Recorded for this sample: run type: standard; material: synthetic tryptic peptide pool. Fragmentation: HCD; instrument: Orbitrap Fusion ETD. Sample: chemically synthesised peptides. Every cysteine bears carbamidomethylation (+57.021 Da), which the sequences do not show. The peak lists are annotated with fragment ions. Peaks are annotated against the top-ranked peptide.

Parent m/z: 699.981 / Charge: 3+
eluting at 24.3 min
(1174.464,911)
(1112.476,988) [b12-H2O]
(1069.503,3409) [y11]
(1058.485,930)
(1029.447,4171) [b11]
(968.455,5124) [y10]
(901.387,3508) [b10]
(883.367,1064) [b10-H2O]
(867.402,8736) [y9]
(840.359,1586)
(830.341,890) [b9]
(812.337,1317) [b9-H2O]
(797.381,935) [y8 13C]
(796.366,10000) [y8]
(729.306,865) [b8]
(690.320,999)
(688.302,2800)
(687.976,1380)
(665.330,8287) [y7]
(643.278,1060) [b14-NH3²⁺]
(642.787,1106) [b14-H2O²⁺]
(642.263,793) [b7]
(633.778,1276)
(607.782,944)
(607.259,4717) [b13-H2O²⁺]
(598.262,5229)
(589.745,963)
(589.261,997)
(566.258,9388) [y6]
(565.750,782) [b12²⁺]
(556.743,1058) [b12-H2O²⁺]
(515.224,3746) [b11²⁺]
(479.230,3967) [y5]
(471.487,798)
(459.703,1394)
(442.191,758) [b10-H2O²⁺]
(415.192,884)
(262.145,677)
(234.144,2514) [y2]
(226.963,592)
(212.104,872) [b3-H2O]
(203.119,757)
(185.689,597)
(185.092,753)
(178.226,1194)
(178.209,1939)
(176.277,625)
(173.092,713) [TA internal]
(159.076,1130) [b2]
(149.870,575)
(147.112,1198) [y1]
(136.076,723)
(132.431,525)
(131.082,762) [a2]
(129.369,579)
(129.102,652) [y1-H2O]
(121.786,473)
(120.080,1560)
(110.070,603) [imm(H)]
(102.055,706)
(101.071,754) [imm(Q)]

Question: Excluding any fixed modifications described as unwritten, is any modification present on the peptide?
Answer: Nope.

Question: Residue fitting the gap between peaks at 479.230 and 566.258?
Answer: The gap equals 87.028 and corresponds to serine (S), which has a residue mass of 87.032.

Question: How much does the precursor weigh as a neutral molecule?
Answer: Applying (m/z − 1.00728) × 3 yields 2096.921 Da.

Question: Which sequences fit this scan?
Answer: ASASGHMSTAQTTAMVSGGMSK
Conf.: 0.99